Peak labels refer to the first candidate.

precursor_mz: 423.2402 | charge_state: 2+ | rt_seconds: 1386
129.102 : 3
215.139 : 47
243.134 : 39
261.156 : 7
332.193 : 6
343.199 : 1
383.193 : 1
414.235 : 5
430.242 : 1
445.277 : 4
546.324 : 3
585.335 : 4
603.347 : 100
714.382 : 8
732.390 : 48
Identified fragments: y2 +NK at 261.16; y3 +A at 332.19; y4 +L at 445.28; y5 +T at 546.32; y6 +G at 603.35; y7 +E at 732.39; b2 +IE at 243.13; y1-H2O at 129.10; y7-H2O at 714.38; b4-H2O at 383.19; a2 at 215.14; parent-H2O++ at 414.24; int. GTLA at 343.20
Interpretation: IEGTLANK
Probability: 99%
Competing matches: -
Molecular formula: C36H64N10O13 | Monoisotopic mass: 844.4654 Da | Precursor error: +0.5 ppm | Share of listed intensity explained: 98% | Protein match: Recoverin (RCVRN, P35243) | Protein's organism: Homo sapiens | Measured neutral mass: 844.466 Da

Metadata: Organism(s): Homo sapiens. The technique used to fragment the peptides was HCD.